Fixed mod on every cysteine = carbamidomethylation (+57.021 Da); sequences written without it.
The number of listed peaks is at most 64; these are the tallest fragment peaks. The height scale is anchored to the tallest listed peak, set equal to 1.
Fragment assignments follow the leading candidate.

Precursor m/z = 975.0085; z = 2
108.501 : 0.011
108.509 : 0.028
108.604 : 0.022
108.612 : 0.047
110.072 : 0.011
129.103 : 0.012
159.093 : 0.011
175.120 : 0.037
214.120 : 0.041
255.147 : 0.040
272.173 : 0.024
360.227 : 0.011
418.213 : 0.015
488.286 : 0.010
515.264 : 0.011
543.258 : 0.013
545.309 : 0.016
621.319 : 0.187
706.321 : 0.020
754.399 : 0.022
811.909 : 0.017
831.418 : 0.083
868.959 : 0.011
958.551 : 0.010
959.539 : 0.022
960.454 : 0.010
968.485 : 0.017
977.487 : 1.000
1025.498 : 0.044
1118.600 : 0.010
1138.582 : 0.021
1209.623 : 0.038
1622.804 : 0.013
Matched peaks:
y1 +R	175.120
y8	831.418
y9 +H	968.485
y10 +G	1025.498
y11 +L	1138.582
y12 +A	1209.623
y16++	754.399
y17 +N(+0.98)	1622.804
y17++	811.909
b2 +VN	214.120
b12	1118.600
imm H	110.072
Best match: VNLN(+0.98)GGAIALGHPLGCTGAR (confidence 90%)
Formula: C82H137N27O26S
Calculated monoisotopic mass: 1947.9949 Da
Matched intensity: 19%
Bonds covered: 9 of 19
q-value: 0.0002
Protein's organism: Candida albicans
Measured neutral mass: 1948.002 Da

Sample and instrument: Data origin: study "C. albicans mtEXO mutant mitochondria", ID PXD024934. The analysed material came from Candida albicans. Sample details: material: isolated mitochondria; extract: FASP trypsin digest. Cleavage enzyme: trypsin. Spectra were acquired by HCD fragmentation; the instrument was LTQ Orbitrap Elite.